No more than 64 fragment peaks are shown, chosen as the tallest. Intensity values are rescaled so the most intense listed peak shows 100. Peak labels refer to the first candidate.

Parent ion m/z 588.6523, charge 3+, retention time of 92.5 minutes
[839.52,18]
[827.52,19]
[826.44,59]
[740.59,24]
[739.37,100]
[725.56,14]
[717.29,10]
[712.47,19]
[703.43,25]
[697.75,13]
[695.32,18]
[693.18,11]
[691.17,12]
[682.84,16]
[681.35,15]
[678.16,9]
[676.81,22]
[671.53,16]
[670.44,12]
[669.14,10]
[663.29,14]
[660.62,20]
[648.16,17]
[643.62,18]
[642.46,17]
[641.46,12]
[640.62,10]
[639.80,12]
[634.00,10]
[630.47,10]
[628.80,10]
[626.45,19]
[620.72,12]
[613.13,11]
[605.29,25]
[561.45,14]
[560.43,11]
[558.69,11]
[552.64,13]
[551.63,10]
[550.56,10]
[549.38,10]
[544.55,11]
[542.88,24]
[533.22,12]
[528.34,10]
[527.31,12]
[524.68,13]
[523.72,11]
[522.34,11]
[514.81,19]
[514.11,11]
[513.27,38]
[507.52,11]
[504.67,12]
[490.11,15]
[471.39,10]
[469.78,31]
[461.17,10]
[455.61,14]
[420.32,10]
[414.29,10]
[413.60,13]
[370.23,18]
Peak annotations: y7 739.37, y8 826.44, b9 2+ or y14 3+ 513.27, b8 2+ 469.78, y8 isotope 827.52, b5 626.45, b7 839.52, b11 2+ 643.62, y6 642.46, b6 725.56
ID: NLRLEVNVSPYGFGAK
Confidence: near certain, 99%
Molecular formula: C80H126N22O23 | Calculated monoisotopic mass: 1762.9366 Da | Precursor error: -0.9 ppm | Cleavages seen: 7 of 15 | Source protein: Conditioned medium-induced protein 2 (cmi2, Q8X276) | Species: Haloferax volcanii | Order not fixed by the main ion series: N1-E5, G12-K16

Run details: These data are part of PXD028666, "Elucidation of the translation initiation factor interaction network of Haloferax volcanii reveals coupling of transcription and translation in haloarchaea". Sample from Haloferax volcanii. Conditions of this sample: material: cytoplasmic extract, nickel affinity eluate; extract: His6-tag co-affinity isolation, tryptic digest. For digestion, trypsin was used. Acquired on LTQ Orbitrap Velos with CID. Fragment masses are of low resolution, good to about 0.5 m/z.